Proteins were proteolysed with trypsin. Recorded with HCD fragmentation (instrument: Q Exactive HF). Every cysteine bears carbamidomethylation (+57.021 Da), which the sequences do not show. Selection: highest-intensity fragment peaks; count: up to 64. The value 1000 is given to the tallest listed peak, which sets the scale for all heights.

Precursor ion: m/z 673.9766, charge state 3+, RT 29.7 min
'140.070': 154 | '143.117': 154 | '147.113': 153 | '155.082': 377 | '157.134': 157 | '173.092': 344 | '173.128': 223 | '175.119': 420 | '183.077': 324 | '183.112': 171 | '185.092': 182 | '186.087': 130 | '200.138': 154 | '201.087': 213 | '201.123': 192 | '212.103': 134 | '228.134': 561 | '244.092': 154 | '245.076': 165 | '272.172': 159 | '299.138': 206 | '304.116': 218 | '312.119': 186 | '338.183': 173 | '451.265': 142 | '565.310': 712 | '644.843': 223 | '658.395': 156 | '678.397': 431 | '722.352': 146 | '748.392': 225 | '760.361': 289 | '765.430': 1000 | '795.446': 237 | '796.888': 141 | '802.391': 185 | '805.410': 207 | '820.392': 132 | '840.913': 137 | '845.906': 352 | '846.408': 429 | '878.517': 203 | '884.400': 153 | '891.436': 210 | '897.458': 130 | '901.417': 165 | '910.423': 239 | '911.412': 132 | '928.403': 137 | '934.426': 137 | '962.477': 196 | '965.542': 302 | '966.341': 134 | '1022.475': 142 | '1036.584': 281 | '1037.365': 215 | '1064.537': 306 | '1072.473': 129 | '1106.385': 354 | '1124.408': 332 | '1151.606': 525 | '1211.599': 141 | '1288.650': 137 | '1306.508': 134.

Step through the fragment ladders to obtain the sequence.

From precursor m/z 673.9766 and charge 3+, the neutral mass comes to 2018.908 Da.

Stepping through the y ions from the C-terminus, beginning from water plus a proton (19.018):
y1 175.119: +156.101 = R
y2 338.183: +163.064 = Y
y3 451.265: +113.082 = L/I
y4 565.310: +114.045 = N
y5 678.397: +113.087 = L/I
y6 765.430: +87.033 = S
y7 878.517: +113.087 = L/I
y8 965.542: +87.025 = S
y9 1036.584: +71.042 = A
y10 1151.606: +115.022 = D
y11 1288.650: +137.044 = H
From the last y ion to the whole peptide (MH+): 731.27 = an unread stretch

These singly charged ions give only part of the sequence: [gap 731.27]HDASLSLNLYR. Mass does not tell L from I, so L stands for either.

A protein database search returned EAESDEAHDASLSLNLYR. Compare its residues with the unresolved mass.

731.27 Da is EAESDEA, whose residues add up to 731.261.
Peptide mass: 2018.918 Da (calculated).

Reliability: strong, 90%
Peak assignments:
- 173.092: a2
- 173.128: int. SL-CO
- 175.119: y1
- 183.077: b2-H2O
- 183.112: int. SL-H2O
- 200.138: int. LN-CO
- 201.087: b2
- 201.123: int. SL
- 228.134: int. LN
- 245.076: int. DE
- 312.119: b3-H2O
- 338.183: y2
- 451.265: y3
- 565.310: y4
- 644.843: y11²⁺
- 678.397: y5
- 748.392: y6-NH3
- 765.430: y6
- 802.391: y14²⁺
- 845.906: y15²⁺
- 846.408: y15²⁺ M+1
- 878.517: y7
- 901.417: y16-H2O²⁺
- 910.423: y16²⁺
- 965.542: y8
- 966.341: b9-H2O
- 1036.584: y9
- 1037.365: b10-H2O
- 1124.408: b11-H2O
- 1151.606: y10
- 1288.650: y11